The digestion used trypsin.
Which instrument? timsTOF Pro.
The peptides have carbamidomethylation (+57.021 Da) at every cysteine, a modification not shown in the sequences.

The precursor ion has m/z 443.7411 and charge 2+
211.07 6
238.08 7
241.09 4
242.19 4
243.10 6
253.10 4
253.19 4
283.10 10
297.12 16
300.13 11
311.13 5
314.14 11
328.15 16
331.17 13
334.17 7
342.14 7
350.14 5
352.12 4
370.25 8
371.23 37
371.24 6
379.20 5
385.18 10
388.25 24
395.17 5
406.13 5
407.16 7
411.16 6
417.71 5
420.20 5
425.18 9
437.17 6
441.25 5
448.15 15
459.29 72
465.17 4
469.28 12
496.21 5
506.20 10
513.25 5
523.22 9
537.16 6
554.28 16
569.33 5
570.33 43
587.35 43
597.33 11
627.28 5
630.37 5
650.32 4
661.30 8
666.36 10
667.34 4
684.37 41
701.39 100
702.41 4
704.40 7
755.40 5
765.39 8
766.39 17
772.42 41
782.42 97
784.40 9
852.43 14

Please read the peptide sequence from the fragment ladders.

With a charge of 2+, the precursor at m/z 443.7411 amounts to 885.468 Da as a neutral molecule.

y-ion ladder, read starting at the C-terminus, from H2O plus a proton (19.018):
y? 388.25: +369.23 = a gap, not read here
y? 459.29: +71.04 = A
y? 587.35: +128.06 = Q
y? 701.39: +114.04 = N
y? 772.42: +71.03 = A
From: last y ion; to: whole peptide (MH+); difference: 114.05 = N

From a start of one proton (1.007), the b ions read from the N-terminal end:
b? 300.13: +299.12 = a gap, not read here
b? 627.28: +327.15 = a gap, not read here
Taking water and the last b ion from MH+ leaves 241.18 = a gap, perhaps K + L/I

The complement of y 388.25 lies 128.05 from b 627.28: Q

So far the sequence reads NANQAQ[241.18], with masses in place of the unread parts.

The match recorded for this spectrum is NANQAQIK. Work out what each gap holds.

241.18 = IK (calculated 241.179)
The peptide's calculated mass is 885.467 Da.

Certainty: 0.99
Peaks accounted for: y6 at 701.39; y4 at 459.29; y5-NH3 at 570.33; y5 at 587.35; y6-NH3 at 684.37; y7 at 772.42; y3-NH3 at 371.23; y3 at 388.25; b3 at 300.13; b3-NH3 at 283.10; b4-NH3 at 411.16; b6 at 627.28; y7-NH3 at 755.40; y2-H2O at 242.19